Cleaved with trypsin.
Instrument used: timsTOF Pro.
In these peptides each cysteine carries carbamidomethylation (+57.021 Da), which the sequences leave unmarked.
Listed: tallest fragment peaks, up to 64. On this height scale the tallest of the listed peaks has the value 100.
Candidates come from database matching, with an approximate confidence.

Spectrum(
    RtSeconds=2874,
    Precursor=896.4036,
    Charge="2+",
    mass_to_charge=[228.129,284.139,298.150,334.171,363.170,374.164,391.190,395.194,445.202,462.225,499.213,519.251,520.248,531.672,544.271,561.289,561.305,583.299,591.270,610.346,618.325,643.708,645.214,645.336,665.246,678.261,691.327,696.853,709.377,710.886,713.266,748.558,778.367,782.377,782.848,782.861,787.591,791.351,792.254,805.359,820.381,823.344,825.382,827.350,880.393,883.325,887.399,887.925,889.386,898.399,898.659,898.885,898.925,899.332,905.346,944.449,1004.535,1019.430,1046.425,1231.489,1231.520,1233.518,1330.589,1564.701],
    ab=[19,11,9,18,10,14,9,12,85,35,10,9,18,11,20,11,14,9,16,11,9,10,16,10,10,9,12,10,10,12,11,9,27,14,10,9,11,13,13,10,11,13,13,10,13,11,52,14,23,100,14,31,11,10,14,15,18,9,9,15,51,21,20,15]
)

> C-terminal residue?
That is lysine (K).

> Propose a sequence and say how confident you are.
1. QVYAVN[Deamidated]GDYYVGEWK (confidence 0.95)

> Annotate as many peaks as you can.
[(374.16, "b3-NH3"), (391.19, "b3"), (445.20, "b4-NH3"), (519.25, "y4"), (544.27, "b5-NH3"), (561.31, "b5"), (618.33, "y5"), (782.85, "y13++"), (887.40, "precursor-H2O++"), (944.45, "y7"), (1231.52, "y10"), (1330.59, "b12"), (1564.70, "y13")]